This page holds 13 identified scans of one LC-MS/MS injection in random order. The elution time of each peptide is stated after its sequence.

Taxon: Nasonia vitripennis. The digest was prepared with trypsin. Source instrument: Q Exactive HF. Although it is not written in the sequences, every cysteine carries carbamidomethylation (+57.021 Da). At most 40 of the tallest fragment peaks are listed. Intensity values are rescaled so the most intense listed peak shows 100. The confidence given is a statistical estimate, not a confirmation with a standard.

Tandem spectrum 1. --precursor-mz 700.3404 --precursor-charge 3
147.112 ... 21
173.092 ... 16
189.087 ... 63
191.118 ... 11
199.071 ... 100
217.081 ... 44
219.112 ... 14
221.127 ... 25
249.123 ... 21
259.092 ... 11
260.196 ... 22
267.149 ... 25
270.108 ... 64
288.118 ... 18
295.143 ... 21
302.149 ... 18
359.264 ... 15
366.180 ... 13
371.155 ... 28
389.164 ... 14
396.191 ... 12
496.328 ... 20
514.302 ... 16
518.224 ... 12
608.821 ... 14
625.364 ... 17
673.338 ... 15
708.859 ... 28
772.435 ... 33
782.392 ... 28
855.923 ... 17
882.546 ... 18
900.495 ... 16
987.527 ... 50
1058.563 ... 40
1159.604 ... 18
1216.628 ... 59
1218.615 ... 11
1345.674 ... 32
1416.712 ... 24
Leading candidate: DTATFFAEGTASQFEHVLK [99%]
What each peak is: 147.11: y1; 173.09: int. TA; 189.09: a2; 191.12: int. FA-28; 199.07: b2-18; 217.08: b2; 219.11: int. FA; 221.13: int. TF-28; 249.12: int. TF; 260.20: y2; 267.15: int. FF-28; 270.11: b3-18; 288.12: b3; 295.14: int. FF; 359.26: y3; 366.18: int. FFA; 371.16: b4-18; 389.16: b4; 396.19: int. TFF; 496.33: y4; 518.22: b5-18; 608.82: y11^2+; 625.36: y5; 673.34: y12^2+; 708.86: y13^2+; 772.44: y6; 782.39: y14^2+; 855.92: y15^2+; 900.50: y7; 987.53: y8; 1058.56: y9; 1159.60: y10; 1216.63: y11; 1345.67: y12; 1416.71: y13
RT (min): 80.6

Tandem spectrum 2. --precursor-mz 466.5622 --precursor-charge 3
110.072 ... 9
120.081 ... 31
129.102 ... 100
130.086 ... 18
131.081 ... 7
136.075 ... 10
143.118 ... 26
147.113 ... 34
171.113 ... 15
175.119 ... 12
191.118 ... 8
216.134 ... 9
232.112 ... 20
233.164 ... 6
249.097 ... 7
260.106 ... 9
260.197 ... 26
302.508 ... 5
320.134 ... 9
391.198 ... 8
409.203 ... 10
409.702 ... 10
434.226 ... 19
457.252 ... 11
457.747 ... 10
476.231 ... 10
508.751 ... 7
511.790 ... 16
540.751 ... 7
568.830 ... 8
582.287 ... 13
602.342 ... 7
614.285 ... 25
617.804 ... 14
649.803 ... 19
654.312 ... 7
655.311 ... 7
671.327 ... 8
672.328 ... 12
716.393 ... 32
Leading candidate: VAFEKDEEKM[Oxidation]R [99%]
What each peak is: 120.08: imm. F; 143.12: a2; 171.11: b2; 175.12: y1; 476.23: y7^2+; 508.75: y8-64^2+; 540.75: y8^2+; 582.29: y9-64^2+; 614.29: y9^2+; 617.80: y10-64^2+; 649.80: y10^2+; 672.33: b6-18
RT (min): 13.2

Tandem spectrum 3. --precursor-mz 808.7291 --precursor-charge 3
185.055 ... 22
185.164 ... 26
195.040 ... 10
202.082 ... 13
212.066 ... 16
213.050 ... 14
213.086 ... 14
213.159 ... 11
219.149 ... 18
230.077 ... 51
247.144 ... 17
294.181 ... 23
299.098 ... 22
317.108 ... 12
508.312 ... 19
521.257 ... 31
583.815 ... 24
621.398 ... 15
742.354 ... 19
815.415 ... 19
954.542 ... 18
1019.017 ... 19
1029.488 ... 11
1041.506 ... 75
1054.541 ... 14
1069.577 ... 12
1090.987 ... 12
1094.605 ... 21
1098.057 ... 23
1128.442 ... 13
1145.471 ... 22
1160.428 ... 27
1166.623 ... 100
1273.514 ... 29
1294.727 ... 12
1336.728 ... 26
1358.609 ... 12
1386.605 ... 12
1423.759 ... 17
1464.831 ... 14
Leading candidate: DNSADDENVKGIPDFWLTIFK [99%]
What each peak is: 202.08: a2; 212.07: b2-18; 213.05: b2-17; 213.09: int. PD; 230.08: b2; 294.18: y2; 299.10: b3-18; 317.11: b3; 508.31: y4; 583.82: y9^2+; 621.40: y5; 954.54: y7; 1019.02: y17^2+; 1054.54: y18^2+; 1069.58: y8; 1098.06: y19^2+; 1128.44: b11-17; 1145.47: b11; 1166.62: y9; 1336.73: y11; 1464.83: y12
RT (min): 88.9

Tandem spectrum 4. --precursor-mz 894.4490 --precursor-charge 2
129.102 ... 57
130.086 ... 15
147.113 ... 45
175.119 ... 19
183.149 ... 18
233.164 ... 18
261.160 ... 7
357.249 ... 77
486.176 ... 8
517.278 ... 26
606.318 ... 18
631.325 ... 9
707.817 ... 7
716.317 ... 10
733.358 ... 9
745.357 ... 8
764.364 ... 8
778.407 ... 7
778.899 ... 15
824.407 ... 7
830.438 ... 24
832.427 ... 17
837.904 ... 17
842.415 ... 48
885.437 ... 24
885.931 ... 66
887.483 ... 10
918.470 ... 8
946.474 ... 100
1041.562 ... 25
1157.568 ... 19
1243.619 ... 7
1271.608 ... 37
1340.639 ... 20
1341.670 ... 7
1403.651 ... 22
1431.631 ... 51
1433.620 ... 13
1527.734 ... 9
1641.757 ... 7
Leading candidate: IFNSDRVNPNNCPLK [99%]
What each peak is: 129.10: y1-18; 130.09: y1-17; 147.11: y1; 233.16: a2; 261.16: b2; 357.25: y3; 486.18: int. PNNC; 517.28: y4; 606.32: y10^2+; 631.33: y5; 707.82: b12-17^2+; 716.32: b12^2+; 733.36: b6; 745.36: y6; 764.36: y13^2+; 832.43: b7; 837.90: y14^2+; 842.42: y7; 885.44: p-18^2+; 885.93: p-17^2+; 918.47: a8; 946.47: b8; 1157.57: b10; 1243.62: a11; 1271.61: b11; 1403.65: a12; 1431.63: b12; 1527.73: y13; 1641.76: b14
RT (min): 37.1

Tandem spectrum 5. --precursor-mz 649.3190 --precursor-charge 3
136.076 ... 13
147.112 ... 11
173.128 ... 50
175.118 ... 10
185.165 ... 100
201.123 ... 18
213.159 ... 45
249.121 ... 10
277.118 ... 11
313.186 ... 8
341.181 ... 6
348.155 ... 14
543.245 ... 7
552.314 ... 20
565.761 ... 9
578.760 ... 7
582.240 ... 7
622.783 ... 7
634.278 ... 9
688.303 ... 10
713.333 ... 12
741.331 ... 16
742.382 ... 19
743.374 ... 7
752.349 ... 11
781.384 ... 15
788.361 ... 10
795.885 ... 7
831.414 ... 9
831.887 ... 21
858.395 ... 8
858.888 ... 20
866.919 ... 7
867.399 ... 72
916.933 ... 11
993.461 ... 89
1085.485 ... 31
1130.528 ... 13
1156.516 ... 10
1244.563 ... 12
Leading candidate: LVASSLMNHPDNDYLTR [99%]
What each peak is: 136.08: imm. Y; 173.13: int. SL-28; 175.12: y1; 185.17: a2; 201.12: int. SL; 213.16: b2; 552.31: y4; 565.76: y9^2+; 622.78: y10^2+; 688.30: y11^2+; 781.38: y6; 788.36: y13^2+; 831.89: y14^2+; 858.40: y15-18^2+; 858.89: y15-17^2+; 867.40: y15^2+; 916.93: y16^2+; 993.46: y8; 1130.53: y9; 1244.56: y10
RT (min): 54.3

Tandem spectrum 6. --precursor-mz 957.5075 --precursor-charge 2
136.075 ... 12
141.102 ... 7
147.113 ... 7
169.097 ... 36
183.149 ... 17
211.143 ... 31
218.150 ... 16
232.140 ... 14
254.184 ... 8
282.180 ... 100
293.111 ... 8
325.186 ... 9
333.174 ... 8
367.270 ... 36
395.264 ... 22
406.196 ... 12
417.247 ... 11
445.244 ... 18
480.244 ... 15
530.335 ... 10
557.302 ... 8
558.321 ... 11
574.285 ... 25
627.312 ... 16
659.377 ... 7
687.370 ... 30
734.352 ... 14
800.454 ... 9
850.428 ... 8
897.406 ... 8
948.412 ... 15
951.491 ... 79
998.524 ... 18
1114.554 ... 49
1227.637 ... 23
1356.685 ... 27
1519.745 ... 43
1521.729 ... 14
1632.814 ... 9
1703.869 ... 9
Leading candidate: LPAIYEIYPNLFFDAK [99%]
What each peak is: 136.08: imm. Y; 141.10: int. PA-28; 147.11: y1; 169.10: int. PA; 183.15: a2; 211.14: b2; 218.15: y2; 254.18: a3; 282.18: b3; 293.11: int. YE; 325.19: int. PNL; 333.17: y3; 367.27: a4; 395.26: b4; 406.20: int. IYE; 445.24: int. PAIY; 480.24: y4; 530.34: a5; 558.32: b5; 574.29: int. PAIYE; 627.31: y5; 659.38: a6; 687.37: b6; 734.35: int. PNLFFD; 800.45: b7; 951.49: y8; 1114.55: y9; 1227.64: y10; 1356.69: y11; 1519.75: y12; 1632.81: y13; 1703.87: y14
RT (min): 90.2

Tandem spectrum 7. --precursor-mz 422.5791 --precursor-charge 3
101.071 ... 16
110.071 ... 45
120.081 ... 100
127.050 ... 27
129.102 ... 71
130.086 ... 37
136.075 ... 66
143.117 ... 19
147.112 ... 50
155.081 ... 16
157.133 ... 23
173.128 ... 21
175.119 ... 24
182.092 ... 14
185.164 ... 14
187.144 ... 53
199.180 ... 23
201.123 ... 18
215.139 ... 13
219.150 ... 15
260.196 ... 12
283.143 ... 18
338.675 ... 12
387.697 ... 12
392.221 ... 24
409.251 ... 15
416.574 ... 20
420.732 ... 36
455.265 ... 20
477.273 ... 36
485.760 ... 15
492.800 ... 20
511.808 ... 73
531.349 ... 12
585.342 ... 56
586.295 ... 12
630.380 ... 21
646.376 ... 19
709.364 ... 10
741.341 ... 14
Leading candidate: QAILGHDGLTIK [99%]
What each peak is: 101.07: a1; 110.07: imm. H; 129.10: y1-18; 130.09: y1-17; 147.11: y1; 182.09: b2-18; 260.20: y2; 387.70: b8-18^2+; 392.22: y7^2+; 416.57: p-18^3+; 420.73: y8^2+; 477.27: y9^2+; 531.35: y5; 646.38: y6
RT (min): 44.5

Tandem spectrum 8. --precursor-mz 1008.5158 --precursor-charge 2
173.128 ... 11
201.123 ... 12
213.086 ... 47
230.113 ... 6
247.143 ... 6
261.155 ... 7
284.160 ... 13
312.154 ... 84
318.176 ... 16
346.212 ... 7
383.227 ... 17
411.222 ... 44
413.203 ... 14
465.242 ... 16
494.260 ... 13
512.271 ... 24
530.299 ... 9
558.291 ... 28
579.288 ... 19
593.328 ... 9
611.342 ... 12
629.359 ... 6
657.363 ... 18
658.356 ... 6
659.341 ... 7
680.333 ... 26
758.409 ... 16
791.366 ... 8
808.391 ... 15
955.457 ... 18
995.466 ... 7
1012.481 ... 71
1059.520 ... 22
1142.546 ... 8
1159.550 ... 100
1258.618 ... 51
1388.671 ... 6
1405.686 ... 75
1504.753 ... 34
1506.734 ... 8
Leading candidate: VTPDVVFVFGFQTNFGGGK [99%]
What each peak is: 173.13: a2; 201.12: b2; 213.09: int. PD; 230.11: int. QT; 247.14: int. VF; 261.16: y3; 312.15: int. PDV; 318.18: y4; 346.21: int. VVF; 411.22: int. PDVV; 413.20: b4; 465.24: y5; 494.26: b5-18; 512.27: b5; 558.29: int. PDVVF; 579.29: y6; 593.33: b6-18; 611.34: b6; 657.36: int. PDVVFV; 680.33: y7; 758.41: b7; 791.37: y8-17; 808.39: y8; 955.46: y9; 995.47: y10-17; 1012.48: y10; 1159.55: y11; 1258.62: y12; 1388.67: y13-17; 1405.69: y13; 1504.75: y14
RT (min): 86.9

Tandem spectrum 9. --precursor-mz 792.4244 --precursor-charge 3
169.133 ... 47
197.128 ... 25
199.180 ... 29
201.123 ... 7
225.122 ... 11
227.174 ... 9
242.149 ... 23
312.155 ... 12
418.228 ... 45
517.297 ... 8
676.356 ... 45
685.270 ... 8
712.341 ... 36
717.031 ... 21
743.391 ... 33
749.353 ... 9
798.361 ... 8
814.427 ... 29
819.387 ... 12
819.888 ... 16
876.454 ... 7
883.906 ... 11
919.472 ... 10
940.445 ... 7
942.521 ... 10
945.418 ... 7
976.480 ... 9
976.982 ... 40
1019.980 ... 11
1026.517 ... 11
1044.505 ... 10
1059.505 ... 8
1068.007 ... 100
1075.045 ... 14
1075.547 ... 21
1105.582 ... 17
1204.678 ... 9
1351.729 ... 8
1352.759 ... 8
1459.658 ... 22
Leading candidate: LIPVDSGNDLFVYKAPEVPSSK [99%]
What each peak is: 169.13: int. PV-28; 197.13: int. PV; 199.18: a2; 227.17: b2; 312.16: int. PVD; 418.23: y4; 517.30: y5; 676.36: y12^2+; 717.03: y20^3+; 743.39: y7; 814.43: y8; 919.47: y17^2+; 942.52: y9; 976.98: y18^2+; 1026.52: y19^2+; 1075.05: y20^2+; 1075.55: y20^2+ isotope; 1105.58: y10; 1351.73: y12
RT (min): 73.2

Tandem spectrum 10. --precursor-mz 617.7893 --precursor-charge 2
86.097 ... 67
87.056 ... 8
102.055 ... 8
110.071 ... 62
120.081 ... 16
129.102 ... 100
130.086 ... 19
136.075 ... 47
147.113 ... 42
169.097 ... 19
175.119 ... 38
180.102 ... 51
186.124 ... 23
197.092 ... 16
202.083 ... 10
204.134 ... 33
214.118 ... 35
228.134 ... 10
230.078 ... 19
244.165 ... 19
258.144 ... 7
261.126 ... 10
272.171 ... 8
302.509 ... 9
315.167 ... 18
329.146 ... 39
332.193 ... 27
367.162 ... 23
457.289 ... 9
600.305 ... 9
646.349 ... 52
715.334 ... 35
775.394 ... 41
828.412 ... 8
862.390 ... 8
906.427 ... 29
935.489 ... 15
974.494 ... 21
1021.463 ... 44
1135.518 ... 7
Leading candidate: VNDMESNLQGK [99%]
What each peak is: 86.10: imm. L/I; 87.06: imm. N; 102.06: imm. E; 129.10: y1-18; 130.09: y1-17; 147.11: y1; 186.12: a2; 197.09: b2-17; 202.08: int. SN; 204.13: y2; 214.12: b2; 228.13: int. NL; 230.08: int. ND; 315.17: y3-17; 329.15: b3; 332.19: y3; 646.35: y6; 775.39: y7; 906.43: y8; 1021.46: y9
RT (min): 27.1

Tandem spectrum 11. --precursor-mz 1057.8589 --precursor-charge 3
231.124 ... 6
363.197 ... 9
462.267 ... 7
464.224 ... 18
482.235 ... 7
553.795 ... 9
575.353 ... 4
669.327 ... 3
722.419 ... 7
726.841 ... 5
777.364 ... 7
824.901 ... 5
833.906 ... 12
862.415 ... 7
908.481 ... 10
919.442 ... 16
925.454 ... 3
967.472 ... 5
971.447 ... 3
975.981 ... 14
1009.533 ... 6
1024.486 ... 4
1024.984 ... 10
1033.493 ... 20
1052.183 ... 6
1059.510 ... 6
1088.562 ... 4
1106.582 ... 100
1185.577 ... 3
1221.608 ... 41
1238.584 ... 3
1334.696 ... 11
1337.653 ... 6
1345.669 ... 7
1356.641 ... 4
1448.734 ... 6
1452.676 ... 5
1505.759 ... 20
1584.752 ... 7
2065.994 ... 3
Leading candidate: TDKHPPKDFGDVDTLGNLDPTGEFIVSTR [99%]
What each peak is: 363.20: y3; 462.27: y4; 464.22: b4-18; 482.24: b4; 553.80: y10^2+; 575.35: y5; 669.33: b12^2+; 722.42: y6; 726.84: b13^2+; 777.36: b14^2+; 824.90: b15-18^2+; 833.91: b15^2+; 862.42: b16^2+; 908.48: y8; 919.44: b17^2+; 967.47: b18-17^2+; 975.98: b18^2+; 1009.53: y9; 1024.49: b19-18^2+; 1024.98: b19-17^2+; 1033.49: b19^2+; 1052.18: p-17^3+; 1088.56: y10-18; 1106.58: y10; 1221.61: y11; 1238.58: b11; 1334.70: y12; 1337.65: b12; 1345.67: y25^2+; 1448.73: y13; 1452.68: b13; 1505.76: y14; 2065.99: b19
RT (min): 71.4

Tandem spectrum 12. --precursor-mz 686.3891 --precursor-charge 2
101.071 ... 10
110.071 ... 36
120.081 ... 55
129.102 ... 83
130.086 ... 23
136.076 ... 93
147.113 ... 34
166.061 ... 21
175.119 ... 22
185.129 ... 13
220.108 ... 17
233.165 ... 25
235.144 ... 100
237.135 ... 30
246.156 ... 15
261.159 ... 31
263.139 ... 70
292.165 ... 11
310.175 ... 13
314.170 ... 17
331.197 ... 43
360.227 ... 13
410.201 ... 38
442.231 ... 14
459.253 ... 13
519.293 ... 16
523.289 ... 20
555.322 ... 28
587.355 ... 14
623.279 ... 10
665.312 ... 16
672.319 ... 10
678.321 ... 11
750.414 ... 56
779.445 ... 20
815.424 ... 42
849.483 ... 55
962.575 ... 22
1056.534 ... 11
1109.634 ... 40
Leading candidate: YVFLVYKQPSK [99%]
What each peak is: 101.07: imm. Q; 120.08: imm. F; 129.10: y1-18; 130.09: y1-17; 136.08: imm. Y; 147.11: y1; 233.17: int. FL-28; 235.14: a2; 261.16: int. FL; 263.14: b2; 292.17: int. YK; 314.17: y3-17; 331.20: y3; 360.23: int. VFL; 442.23: y4-17; 459.25: y4; 519.29: int. VYKQ; 523.29: b4; 555.32: y9^2+; 587.36: y5; 750.41: y6; 849.48: y7; 962.58: y8; 1109.63: y9
RT (min): 50.3

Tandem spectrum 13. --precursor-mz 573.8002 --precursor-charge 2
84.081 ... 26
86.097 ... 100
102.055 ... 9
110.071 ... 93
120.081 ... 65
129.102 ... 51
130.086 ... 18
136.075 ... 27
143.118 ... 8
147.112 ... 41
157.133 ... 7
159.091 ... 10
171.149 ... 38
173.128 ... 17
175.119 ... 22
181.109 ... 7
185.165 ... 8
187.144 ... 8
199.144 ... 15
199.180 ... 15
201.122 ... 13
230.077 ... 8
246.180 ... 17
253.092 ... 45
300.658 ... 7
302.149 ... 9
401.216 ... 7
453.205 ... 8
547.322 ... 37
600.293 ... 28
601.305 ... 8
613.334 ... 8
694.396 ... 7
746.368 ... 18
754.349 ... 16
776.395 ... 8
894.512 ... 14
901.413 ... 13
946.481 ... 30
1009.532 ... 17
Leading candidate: HDSLFPGFVK [99%]
What each peak is: 84.08: imm. K-17; 86.10: imm. L/I; 110.07: imm. H; 120.08: imm. F; 129.10: y1-18; 130.09: y1-17; 147.11: y1; 173.13: int. SL-28; 201.12: int. SL; 246.18: y2; 253.09: b2; 302.15: int. FPG; 401.22: int. PGFV; 453.21: b4; 547.32: y5; 694.40: y6; 754.35: b7; 894.51: y8; 901.41: b8; 1009.53: y9
RT (min): 58.5